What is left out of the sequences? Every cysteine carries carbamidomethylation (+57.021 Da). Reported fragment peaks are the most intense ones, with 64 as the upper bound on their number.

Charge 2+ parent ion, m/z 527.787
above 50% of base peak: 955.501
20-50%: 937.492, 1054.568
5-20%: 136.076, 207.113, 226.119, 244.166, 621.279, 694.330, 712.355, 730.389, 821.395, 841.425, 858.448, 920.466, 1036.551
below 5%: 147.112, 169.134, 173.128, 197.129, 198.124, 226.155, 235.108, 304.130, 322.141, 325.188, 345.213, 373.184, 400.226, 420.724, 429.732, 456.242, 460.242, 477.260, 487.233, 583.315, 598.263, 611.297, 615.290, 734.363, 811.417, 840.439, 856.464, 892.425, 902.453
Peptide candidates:
1. VPQFTHTPK, probability 99%
Modifications: none; Monoisotopic mass: 1053.5607 Da; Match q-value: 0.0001; Source protein: 28S ribosomal protein S30, mitochondrial (LOC113503435, A0A7E5WKH0); Stretches of unproven order: T5-H6
Peaks accounted for: 147.112 y_1 | 169.134 a_2 | 197.129 b_2 | 198.124 internal PQ-CO | 226.119 internal PQ | 226.155 y_2-H2O | 244.166 y_2 | 325.188 b_3 | 345.213 y_3 | 420.724 y_7-H2O++ | 429.732 y_7++ | 487.233 internal FTHT | 583.315 y_5 | 611.297 internal PQFTH | 730.389 y_6 | 811.417 b_7 | 840.439 y_7-H2O | 841.425 y_7-NH3 | 858.448 y_7 | 937.492 y_8-H2O | 955.501 y_8 | 1054.568 precursor

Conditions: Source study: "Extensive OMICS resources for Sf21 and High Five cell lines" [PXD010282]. Species listed for the study: Spodoptera frugiperda and Trichoplusia ni. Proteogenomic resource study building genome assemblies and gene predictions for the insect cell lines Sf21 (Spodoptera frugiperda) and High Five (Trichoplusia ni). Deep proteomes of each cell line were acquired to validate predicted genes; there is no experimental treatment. Sample details: strain: High Five; material: cells; extract: tryptic peptides, high pH reversed-phase prefractionated; method: MaxQuant Andromeda peak list, HCD FTMS. The protease used was trypsin. The software merged each recognised isotope cluster into one peak at charge 1.